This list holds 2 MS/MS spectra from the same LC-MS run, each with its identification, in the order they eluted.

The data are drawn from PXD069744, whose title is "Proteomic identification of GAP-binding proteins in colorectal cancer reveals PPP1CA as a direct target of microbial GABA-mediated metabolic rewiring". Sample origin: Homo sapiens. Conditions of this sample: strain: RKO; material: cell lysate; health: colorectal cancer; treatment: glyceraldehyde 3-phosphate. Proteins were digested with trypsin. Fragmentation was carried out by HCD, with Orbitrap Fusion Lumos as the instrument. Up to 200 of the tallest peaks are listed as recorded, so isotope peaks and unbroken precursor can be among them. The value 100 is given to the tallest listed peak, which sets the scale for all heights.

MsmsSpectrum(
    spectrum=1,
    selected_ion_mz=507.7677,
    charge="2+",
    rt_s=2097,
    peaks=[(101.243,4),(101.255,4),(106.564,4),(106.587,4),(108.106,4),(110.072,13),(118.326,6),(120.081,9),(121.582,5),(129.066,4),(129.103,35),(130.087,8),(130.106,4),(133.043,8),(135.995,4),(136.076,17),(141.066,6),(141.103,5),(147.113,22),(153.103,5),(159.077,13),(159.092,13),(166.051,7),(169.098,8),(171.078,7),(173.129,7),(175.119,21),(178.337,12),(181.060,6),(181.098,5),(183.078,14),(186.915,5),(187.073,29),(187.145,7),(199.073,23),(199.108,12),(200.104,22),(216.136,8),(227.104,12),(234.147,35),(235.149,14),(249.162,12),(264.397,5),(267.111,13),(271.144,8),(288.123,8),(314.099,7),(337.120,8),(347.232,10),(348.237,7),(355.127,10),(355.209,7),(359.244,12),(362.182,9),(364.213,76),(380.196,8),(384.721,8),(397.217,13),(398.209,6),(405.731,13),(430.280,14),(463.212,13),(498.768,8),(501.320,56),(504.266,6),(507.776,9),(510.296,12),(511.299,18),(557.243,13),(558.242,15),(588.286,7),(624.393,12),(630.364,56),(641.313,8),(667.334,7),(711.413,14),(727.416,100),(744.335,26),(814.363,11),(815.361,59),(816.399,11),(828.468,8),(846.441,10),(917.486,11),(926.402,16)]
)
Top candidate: GETPEAAALR - 0.99
Modified residues: none; Precursor mass error: +6.6 ppm; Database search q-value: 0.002; Protein: ADP-sugar pyrophosphatase (NUDT5, Q9UKK9); Measured neutral mass: 1013.521 Da; Termini: one end was not made by the enzyme
Matched peaks: 159.077 a2 | 175.119 y1 | 187.073 b2 | 288.123 b3 | 355.209 y7-H2O^2+ | 359.244 y3 | 364.213 y7^2+ | 405.731 y8-H2O^2+ | 430.280 y4 | 498.768 precursor-H2O^2+ | 501.320 y5 | 630.364 y6 | 727.416 y7 | 828.468 y8

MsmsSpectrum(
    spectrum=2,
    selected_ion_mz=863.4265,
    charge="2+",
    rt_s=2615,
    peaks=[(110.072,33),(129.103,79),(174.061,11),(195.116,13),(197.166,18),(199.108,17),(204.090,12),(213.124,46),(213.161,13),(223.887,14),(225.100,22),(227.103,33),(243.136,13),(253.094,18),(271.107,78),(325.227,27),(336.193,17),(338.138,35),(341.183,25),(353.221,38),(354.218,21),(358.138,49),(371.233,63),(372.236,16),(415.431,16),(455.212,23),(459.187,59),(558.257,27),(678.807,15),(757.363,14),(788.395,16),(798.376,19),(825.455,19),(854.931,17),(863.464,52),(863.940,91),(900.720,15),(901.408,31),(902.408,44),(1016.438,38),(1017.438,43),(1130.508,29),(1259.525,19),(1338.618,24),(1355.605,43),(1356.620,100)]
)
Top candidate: KIEPELDGSAQVTSHD - 0.90
Modified residues: none; Precursor mass error: +9.7 ppm; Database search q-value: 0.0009; Protein: Glucose-6-phosphate isomerase (GPI, P06744); Measured neutral mass: 1724.838 Da; Termini: one end was not made by the enzyme
Matched peaks: 110.072 H immonium | 253.094 y2-H2O | 271.107 y2 | 353.221 b3-H2O | 358.138 y3 | 371.233 b3 | 372.236 b3 isotope | 459.187 y4 | 558.257 y5 | 788.395 b15-NH3^2+ | 901.408 y9 | 1016.438 y10 | 1017.438 y10 isotope